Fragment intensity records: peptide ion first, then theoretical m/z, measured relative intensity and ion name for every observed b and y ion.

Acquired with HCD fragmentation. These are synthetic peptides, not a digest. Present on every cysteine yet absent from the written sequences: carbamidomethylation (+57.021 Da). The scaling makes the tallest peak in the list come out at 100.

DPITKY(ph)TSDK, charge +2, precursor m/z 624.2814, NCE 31
147.113 7 y(1)
213.087 10 b(2)
262.140 3 y(2)
326.171 6 b(3)
349.172 2 y(3)
411.176 1 y(6)++
427.219 3 b(4)
450.219 3 y(4)
461.700 6 y(7)++
518.242 8 y(8)++
566.768 100 y(9)++
693.249 10 y(5)
821.344 11 y(6)
922.392 39 y(7)
986.423 3 b(8)
1035.476 8 y(8)
1101.450 3 b(9)

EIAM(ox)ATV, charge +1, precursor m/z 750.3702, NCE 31
219.134 16 y(2)
243.134 31 b(2)
290.171 16 y(3)
314.171 100 b(3)
437.206 23 y(4)
461.206 61 b(4)
508.244 12 y(5)
532.244 23 b(5)
633.291 11 b(6)

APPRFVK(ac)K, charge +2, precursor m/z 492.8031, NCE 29
147.113 29 y(1)
169.097 27 b(2)
317.218 24 y(2)
408.758 9 y(6)++
419.750 16 b(7)++
422.251 3 b(4)
457.285 96 y(7)++
569.319 3 b(5)
668.388 22 b(6)
719.456 3 y(5)
816.509 100 y(6)
838.493 31 b(7)
913.562 6 y(7)

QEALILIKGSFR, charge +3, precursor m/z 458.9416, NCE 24
258.108 5 b(2)
297.672 21 y(5)++
354.214 15 y(6)++
409.219 3 y(3)
410.756 82 y(7)++
466.241 51 y(4)
467.298 100 y(8)++
523.840 44 y(9)++
559.358 95 y(10)++
594.336 38 y(5)
623.880 13 y(11)++
707.420 15 y(6)
820.504 10 y(7)

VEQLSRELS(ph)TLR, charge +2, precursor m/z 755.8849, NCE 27
175.119 98 y(1)
229.118 15 b(2)
288.203 23 y(2)
357.177 37 b(3)
389.251 100 y(3)
521.258 20 y(8)++
556.249 27 y(4)
641.829 47 y(10)++
669.333 17 y(5)
713.394 24 b(6)
842.437 54 b(7)
955.521 50 b(8)
1041.509 16 y(8)
1336.651 20 b(11)

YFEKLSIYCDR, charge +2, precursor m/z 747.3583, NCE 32
175.119 18 y(1)
290.146 2 y(2)
311.139 34 b(2)
440.182 14 b(3)
450.177 6 y(3)
527.771 20 y(8)++
568.277 4 b(4)
592.292 8 y(9)++
613.240 24 y(4)
665.827 10 y(10)++
681.361 19 b(5)
726.324 18 y(5)
768.393 4 b(6)
813.356 100 y(6)
881.477 2 b(7)
926.440 86 y(7)
1044.540 1 b(8)
1054.535 27 y(8)
1183.578 27 y(9)
1330.646 2 y(10)

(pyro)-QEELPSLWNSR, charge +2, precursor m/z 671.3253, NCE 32
175.119 4 y(1)
241.082 19 b(2)
262.151 2 y(2)
370.124 27 b(3)
376.194 7 y(3)
430.225 27 y(7)++
483.209 5 b(4)
486.767 1 y(8)++
562.273 18 y(4)
675.357 9 y(5)
762.389 16 y(6)
859.442 100 y(7)
972.526 1 y(8)

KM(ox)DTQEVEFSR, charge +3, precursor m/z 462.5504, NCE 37
175.119 32 y(1)
205.113 1 y(3)++
262.151 26 y(2)
276.138 6 b(2)
310.639 2 b(5)++
375.160 2 b(6)++
391.165 7 b(3)
409.219 64 y(3)
492.212 9 b(4)
538.262 100 y(4)
620.271 13 b(5)
637.330 31 y(5)
749.313 13 b(6)
766.373 12 y(6)